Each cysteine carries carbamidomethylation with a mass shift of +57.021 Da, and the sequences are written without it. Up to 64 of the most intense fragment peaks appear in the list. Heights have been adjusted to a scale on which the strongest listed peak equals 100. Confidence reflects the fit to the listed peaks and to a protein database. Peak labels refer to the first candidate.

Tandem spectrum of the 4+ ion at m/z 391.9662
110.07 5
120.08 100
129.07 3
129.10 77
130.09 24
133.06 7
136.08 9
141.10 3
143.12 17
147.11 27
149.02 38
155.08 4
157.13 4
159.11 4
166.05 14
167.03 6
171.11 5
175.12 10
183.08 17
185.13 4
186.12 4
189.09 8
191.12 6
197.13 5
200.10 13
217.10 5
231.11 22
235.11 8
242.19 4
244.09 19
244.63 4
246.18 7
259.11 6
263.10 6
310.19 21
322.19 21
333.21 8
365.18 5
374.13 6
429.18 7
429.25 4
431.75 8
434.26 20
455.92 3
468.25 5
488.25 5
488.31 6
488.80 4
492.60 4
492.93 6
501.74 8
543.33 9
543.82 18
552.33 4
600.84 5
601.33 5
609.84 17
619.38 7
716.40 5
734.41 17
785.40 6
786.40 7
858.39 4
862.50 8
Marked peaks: 147.11 (y1), 246.18 (y2), 333.21 (y3), 434.26 (y4), 619.38 (y6), 310.19 (y6^2), 734.41 (y7), 862.50 (y8), 431.75 (y8^2), 552.33 (y10^2), 609.84 (y11^2), 455.92 (y12^3), 200.10 (b2), 129.10 (y1-H2O), 130.09 (y1-NH3), 716.40 (y7-H2O), 543.33 (y10-H2O^2), 543.82 (y10-NH3^2), 600.84 (y11-H2O^2), 601.33 (y11-NH3^2), 183.08 (b2-NH3), 186.12 (int(GK)), 189.09 (int(TS)), 235.11 (int(FD-CO)), 242.19 (int(LK)), 244.09 (int(DQ)), 263.10 (int(FD)), 429.25 (int(KDGK)), 120.08 (imm F)
Plausible peptides:
1) AQFDQLKDGKTSVK (confidence 99%)
Molecular formula: C68H113N19O23; Calculated mass: 1563.8257 Da; Precursor error: +6.4 ppm; Share of listed intensity explained: 63%; Cleavages seen: 10 of 13; Protein: Plectin (Plec, Q9QXS1); Position in protein: 3470-3483; Species: Mus musculus

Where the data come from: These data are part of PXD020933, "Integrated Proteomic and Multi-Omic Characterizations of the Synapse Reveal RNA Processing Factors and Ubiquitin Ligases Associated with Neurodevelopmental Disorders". Species listed for the study: Homo sapiens and Mus musculus. The protein sample was treated with trypsin for digestion. Spectra were recorded on Q Exactive using HCD fragmentation.